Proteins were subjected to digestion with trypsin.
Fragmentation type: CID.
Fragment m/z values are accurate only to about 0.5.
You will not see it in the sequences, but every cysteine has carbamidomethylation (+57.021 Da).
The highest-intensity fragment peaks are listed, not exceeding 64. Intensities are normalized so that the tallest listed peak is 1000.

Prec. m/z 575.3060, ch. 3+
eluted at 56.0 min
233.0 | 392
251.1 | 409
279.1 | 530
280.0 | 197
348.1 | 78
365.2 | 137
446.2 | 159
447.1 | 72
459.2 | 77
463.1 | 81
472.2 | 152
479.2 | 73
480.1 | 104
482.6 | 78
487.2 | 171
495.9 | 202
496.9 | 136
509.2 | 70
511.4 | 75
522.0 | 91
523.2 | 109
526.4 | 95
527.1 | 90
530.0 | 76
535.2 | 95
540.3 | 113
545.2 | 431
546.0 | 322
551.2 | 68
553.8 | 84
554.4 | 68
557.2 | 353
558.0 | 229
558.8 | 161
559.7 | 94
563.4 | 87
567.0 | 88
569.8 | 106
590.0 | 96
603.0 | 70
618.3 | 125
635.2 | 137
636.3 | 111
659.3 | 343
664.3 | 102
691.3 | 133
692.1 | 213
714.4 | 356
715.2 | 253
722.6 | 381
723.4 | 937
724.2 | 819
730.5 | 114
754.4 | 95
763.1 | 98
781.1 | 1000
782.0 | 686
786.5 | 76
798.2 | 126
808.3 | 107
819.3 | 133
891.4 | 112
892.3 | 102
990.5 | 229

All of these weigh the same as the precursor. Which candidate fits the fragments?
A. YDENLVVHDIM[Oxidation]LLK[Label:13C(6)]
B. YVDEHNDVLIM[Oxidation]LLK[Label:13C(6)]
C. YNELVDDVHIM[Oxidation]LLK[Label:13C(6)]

Option A.

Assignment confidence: 99%
Labelled peaks: 526.4 -> y(4)+, 754.4 -> y(6)+ +DI, 891.4 -> y(7)+ +H, 446.2 -> y(7)++, 990.5 -> y(8)+ +V, 495.9 -> y(8)++, 545.2 -> y(9)++ +V, 659.3 -> y(11)++ +NL, 723.4 -> y(12)++ +E, 482.6 -> y(12)+++, 781.1 -> y(13)++ +D, 279.1 -> b(2)+ +YD, 522.0 -> b(4)+ +EN, 635.2 -> b(5)+ +L, 786.5 -> b(13)++, 509.2 -> y(4)-NH3+, 664.3 -> b(11)-H2O++, 251.1 -> a(2)+